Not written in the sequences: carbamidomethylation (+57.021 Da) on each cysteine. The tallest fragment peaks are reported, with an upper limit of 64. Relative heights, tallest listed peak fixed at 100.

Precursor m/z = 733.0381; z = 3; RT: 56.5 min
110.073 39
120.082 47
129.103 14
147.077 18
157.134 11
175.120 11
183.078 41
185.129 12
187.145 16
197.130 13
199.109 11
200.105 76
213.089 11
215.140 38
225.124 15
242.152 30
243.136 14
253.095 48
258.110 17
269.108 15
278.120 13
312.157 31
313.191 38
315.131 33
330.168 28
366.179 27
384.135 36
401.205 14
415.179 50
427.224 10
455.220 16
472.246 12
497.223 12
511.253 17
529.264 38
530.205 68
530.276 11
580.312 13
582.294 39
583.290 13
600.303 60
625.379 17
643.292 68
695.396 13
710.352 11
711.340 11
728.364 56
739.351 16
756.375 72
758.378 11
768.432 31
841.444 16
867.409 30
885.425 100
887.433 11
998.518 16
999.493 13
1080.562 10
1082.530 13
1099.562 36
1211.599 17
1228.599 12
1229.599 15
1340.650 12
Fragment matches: {"147.08": "y1", "278.12": "y2", "415.18": "y3", "530.21": "y4", "643.29": "y5", "756.38": "y6", "885.43": "y7", "998.52": "y8", "1099.56": "y9", "1228.60": "y10", "999.49": "y17(2+)", "200.11": "b2", "315.13": "b3", "529.26": "b5", "600.30": "b6", "728.36": "b7", "841.44": "b8", "739.35": "y6-NH3", "867.41": "y7-H2O", "1082.53": "y9-NH3", "183.08": "b2-NH3", "511.25": "b5-H2O", "582.29": "b6-H2O", "710.35": "b7-H2O", "711.34": "b7-NH3", "157.13": "internal LA-CO", "185.13": "internal LA", "187.15": "internal TL-CO", "197.13": "internal TL-H2O", "215.14": "internal TL", "225.12": "internal LE-H2O", "242.15": "internal QL", "243.14": "internal LE", "253.10": "internal DH", "258.11": "internal QE", "269.11": "internal HM", "312.16": "internal DTL-H2O", "313.19": "internal LAQ", "330.17": "internal DTL", "366.18": "internal IDH", "384.14": "internal DHM", "401.21": "internal DTLA", "472.25": "internal LQET", "497.22": "internal IDHM", "110.07": "H immonium", "1229.60": "y10+i"}
Best hit: AQDTLAQLQETLELIDHMQ
Match confidence: confident, 99%
Could also be: none found
Calculated monoisotopic mass: 2196.0732 Da; Precursor error: +8.7 ppm; Intensity explained: 83%; Measured neutral mass: 2196.092 Da; Residues the ladder does not order: A1-Q2, T4-L5

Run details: Source species: Homo sapiens. How were the ions fragmented? By HCD.